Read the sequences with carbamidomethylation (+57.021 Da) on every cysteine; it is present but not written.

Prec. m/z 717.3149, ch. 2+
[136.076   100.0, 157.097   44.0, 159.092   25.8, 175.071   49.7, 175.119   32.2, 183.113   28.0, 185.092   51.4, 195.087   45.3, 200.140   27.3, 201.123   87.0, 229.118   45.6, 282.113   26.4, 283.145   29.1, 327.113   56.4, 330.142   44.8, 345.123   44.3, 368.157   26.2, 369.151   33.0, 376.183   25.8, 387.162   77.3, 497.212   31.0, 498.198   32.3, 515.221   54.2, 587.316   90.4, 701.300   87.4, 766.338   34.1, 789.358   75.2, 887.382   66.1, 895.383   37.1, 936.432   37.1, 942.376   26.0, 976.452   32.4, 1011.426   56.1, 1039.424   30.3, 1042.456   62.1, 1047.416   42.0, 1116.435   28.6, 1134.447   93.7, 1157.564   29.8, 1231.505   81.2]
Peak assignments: 376.183 y3 +NDK, 766.338 y6 +ENF, 895.383 y7 +E, 1042.456 y8 +F, 229.118 b2 +EV, 201.123 a2, 136.076 immonium Y
Assignment: EVYFEENFNDK
Certainty: 0.90
PTMs: none
Matched intensity: 20%
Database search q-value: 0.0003
Source protein: Calreticulin (g.21893, A0A1B6H4I9)
Observed mass: 1432.615 Da
Cleavage: one end was not made by the enzyme
Stretches of unproven order: E1-V2, E6-F8, N9-K11

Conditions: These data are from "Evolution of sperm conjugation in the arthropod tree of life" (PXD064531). Sample conditions: organism: Cuerna striata; material: spermatostyles (pooled from several males); extract: SDS-PAGE gel slice, in-gel tryptic digest; fraction: gel slice 4. The digest was prepared with trypsin. MS/MS acquired on Orbitrap Fusion Lumos.